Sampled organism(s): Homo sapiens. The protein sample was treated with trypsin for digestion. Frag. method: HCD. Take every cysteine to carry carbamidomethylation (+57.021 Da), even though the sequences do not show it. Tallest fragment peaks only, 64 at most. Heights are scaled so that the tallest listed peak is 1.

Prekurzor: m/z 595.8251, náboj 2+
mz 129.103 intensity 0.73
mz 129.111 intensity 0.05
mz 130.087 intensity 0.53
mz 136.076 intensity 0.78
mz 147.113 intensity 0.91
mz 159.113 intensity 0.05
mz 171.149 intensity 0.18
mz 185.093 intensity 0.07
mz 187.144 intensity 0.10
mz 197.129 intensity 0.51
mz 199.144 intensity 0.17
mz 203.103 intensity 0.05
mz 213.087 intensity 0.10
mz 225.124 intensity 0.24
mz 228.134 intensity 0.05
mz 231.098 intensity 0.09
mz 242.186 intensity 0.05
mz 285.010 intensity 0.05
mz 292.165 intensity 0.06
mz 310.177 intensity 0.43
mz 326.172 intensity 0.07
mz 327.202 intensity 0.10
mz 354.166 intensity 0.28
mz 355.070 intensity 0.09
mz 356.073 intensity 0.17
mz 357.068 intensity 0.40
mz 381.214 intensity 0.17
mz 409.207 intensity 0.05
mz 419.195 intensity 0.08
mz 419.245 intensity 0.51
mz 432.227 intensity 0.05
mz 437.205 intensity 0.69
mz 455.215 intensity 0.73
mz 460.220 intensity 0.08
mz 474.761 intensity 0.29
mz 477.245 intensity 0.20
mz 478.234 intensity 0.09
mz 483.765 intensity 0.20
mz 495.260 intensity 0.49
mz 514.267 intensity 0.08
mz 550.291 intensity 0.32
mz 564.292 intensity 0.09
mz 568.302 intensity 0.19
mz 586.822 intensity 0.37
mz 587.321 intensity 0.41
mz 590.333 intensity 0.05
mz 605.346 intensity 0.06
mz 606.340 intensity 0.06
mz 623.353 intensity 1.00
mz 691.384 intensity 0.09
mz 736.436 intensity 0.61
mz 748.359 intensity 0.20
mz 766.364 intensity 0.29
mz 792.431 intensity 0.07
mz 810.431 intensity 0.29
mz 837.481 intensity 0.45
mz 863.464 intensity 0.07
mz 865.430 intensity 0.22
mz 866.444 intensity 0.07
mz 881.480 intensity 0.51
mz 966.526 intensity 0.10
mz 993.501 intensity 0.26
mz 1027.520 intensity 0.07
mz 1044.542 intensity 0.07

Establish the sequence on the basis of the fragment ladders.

For precursor m/z 595.8251 and charge 2+: neutral mass 1189.636 Da.

The y series is read from the C-terminus and starts from water plus a proton (19.018):
y1 147.113: +128.095 = K
y2 310.177: +163.064 = Y
y3 381.214: +71.037 = A
y4 495.260: +114.046 = N
y5 623.353: +128.093 = K
y6 736.436: +113.083 = L/I
y7 837.481: +101.045 = T
y8 966.526: +129.045 = E
Spacing between the final y ion and MH+: 224.12 = a stretch of undetermined residues

Starting from a proton (1.007), the b series reads from the N-terminus:
b? 225.124: +224.117 = a stretch of undetermined residues
b? 354.166: +129.042 = E
b? 455.215: +101.049 = T
b? 568.302: +113.087 = L/I
b? 810.431: +242.129 = possibly E + L/I, or K + N (order not shown)
b? 881.480: +71.049 = A
b? 1044.542: +163.062 = Y
Spacing between the final b ion and MH+ minus water: 128.09 = K

What the steps support is [gap 224.117]ETLKNAYK; they leave the rest open. Each L may be isoleucine.

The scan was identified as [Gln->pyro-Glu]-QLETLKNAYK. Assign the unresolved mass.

[Gln->pyro-Glu]-QL accounts for the 224.117 gap (calc. 224.116).
Its calculated mass is 1189.634 Da, and the precursor gives 1189.636.

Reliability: 0.99
Marked peaks:
  129.103 y1-H2O
  130.087 y1-NH3
  136.076 immonium Y
  147.113 y1
  197.129 a2
  203.103 int. ET-CO
  213.087 int. ET-H2O
  225.124 b2
  231.098 int. ET
  242.186 int. LK
  292.165 y2-H2O
  310.177 y2
  326.172 a3
  354.166 b3
  381.214 y3
  419.245 y7++
  437.205 b4-H2O
  455.215 b4
  474.761 y8-H2O++
  477.245 y4-H2O
  478.234 y4-NH3
  483.765 y8++
  495.260 y4
  550.291 b5-H2O
  568.302 b5
  586.822 p-H2O++
  587.321 p-H2O++ isotope
  623.353 y5
  736.436 y6
  792.431 b7-H2O
  810.431 b7
  837.481 y7
  863.464 b8-H2O
  881.480 b8
  966.526 y8
  1027.520 b9-NH3
  1044.542 b9